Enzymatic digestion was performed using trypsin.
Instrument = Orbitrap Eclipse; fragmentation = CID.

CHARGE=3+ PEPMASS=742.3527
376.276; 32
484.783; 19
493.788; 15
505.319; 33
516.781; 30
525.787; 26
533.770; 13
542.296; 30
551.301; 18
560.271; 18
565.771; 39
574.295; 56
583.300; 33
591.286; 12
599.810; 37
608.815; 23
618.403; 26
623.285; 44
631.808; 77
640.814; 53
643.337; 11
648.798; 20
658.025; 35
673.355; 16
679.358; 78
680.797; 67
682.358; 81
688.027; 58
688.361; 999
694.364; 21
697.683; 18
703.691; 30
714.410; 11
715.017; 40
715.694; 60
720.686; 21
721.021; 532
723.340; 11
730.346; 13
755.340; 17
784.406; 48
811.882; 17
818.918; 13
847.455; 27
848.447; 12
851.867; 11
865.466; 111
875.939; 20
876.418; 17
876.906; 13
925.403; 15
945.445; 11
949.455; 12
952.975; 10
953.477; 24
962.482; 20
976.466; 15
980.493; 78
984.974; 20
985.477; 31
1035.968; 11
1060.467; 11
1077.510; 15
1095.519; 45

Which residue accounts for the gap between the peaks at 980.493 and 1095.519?
The spacing of 115.026 matches aspartate (D), whose residue mass is 115.027.

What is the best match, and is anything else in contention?
(tmt)-M(ox)NS(ph)K(tmt)DDDC(cam)SIEK(tmt) [confident, 99%]

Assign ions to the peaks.
376.276 → y1 +K(tmt)
505.319 → y2 +E
618.403 → y3 +I
865.466 → y5 +C(cam)S
980.493 → y6 +D
1095.519 → y7 +D
784.406 → y9^2+ +K(tmt)D
565.771 → b5^2+
623.285 → b6^2+ +D
680.797 → b7^2+ +D
847.455 → y5-H2O
848.447 → y5-NH3
962.482 → y6-H2O
1077.510 → y7-H2O
818.918 → y10-H3PO4^2+
875.939 → y11-H3PO4^2+
560.271 → b3-H3PO4
516.781 → b5-H3PO4^2+
574.295 → b6-H3PO4^2+
631.808 → b7-H3PO4^2+
755.340 → b9-H3PO4^2+
811.882 → b10-H3PO4^2+
851.867 → b10-H2O^2+
721.021 → p-CH4SO^3+

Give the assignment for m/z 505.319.
m/z 505.319 corresponds to y2, i.e. the last 2 residues (EK), charge 1+.

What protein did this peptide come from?
GTPase-activating protein, putative (PF3D7_1405100, Q8IM43), residues 1146 to 1157.

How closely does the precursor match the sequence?
The calculated value is m/z 742.3527, and the resulting error is +0.1 ppm.